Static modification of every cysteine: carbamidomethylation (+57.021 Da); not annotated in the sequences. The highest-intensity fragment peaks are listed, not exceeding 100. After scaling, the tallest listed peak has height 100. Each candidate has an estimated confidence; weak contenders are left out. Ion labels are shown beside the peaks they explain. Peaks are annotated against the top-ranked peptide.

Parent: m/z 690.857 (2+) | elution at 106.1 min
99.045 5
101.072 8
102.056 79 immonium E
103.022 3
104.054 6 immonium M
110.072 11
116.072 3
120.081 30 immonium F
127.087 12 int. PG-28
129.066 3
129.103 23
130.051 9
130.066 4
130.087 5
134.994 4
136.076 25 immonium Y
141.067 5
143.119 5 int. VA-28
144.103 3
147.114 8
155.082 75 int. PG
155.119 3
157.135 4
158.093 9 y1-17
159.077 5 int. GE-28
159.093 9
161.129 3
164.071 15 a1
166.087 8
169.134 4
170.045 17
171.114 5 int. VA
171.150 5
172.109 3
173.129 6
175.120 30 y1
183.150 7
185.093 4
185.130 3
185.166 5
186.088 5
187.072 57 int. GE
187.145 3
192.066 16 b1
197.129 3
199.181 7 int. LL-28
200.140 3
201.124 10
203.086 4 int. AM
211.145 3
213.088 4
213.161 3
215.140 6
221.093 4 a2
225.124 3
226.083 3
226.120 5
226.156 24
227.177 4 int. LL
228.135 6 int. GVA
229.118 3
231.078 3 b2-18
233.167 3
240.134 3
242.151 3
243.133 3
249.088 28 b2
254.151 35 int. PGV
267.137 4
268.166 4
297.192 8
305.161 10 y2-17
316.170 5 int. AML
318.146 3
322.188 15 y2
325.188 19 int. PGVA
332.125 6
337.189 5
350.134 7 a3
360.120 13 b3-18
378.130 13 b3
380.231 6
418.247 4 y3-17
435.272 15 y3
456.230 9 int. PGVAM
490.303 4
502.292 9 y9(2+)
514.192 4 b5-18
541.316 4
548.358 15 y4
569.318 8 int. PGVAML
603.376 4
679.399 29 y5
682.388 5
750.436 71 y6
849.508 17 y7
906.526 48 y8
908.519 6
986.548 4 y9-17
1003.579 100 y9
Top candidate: [Formyl]-YGEPGVAMLLFR
Probability: 85%
Modifications: formylation on the N-terminus; Molecular formula: C64H97N15O17S; Theoretical neutral mass: 1379.6908 Da; Share of listed intensity explained: 73%; Backbone bonds with an ion: 11 of 11; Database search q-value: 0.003; Species: Kuenenia stuttgartiensis

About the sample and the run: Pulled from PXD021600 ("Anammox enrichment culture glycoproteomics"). Organisms in this study: Candidatus Kuenenia stuttgartensis and Candidatus Brocadia sapporoensis. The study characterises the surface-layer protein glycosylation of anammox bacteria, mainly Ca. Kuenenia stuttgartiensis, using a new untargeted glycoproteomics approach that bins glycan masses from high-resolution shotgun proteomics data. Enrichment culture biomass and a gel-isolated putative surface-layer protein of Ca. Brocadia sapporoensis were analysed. Recorded for this sample: material: enrichment culture biomass. Proteolytic enzyme: trypsin. MS/MS on Q Exactive, fragmentation by HCD.